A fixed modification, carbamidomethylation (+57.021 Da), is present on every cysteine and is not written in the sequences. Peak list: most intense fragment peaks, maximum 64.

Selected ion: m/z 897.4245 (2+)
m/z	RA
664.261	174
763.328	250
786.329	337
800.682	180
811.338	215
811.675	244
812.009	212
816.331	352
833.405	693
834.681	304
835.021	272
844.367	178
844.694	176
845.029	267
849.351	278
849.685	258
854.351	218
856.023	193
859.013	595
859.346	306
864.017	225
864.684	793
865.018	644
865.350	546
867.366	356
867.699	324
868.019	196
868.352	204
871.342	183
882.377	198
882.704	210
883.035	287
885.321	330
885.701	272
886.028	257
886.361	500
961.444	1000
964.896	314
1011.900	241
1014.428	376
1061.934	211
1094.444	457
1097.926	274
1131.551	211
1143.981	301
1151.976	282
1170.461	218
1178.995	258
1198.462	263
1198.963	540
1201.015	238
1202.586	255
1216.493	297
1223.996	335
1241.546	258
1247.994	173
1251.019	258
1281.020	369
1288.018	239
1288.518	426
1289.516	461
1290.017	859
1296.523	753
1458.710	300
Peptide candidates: {"SDELFAGLPAEQTVWM": "65%"}
Measured neutral mass: 1792.834 Da
Marked peaks: [(961.444, "y8"), (1131.551, "y10"), (1202.586, "y11"), (833.405, "b8"), (1458.710, "b14")]

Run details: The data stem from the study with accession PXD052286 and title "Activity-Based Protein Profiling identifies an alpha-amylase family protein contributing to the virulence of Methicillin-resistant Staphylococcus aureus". The biological source of the sample is Staphylococcus aureus. Activity-based protein profiling was used to find active retaining glycosidases in methicillin-resistant Staphylococcus aureus as possible drug targets. Live USA300 JE2 cells were labelled with a cocktail of three biotinylated glycosidase probes or with DMSO vehicle, in three biological replicates, and the probe-bound proteins were enriched on streptavidin and identified by LC-MS/MS. Candidate enzymes were then tested by CRISPRi silencing for growth, biofilm formation and virulence. The sample was digested using trypsin. Instrument = LTQ Orbitrap; fragmentation = CID.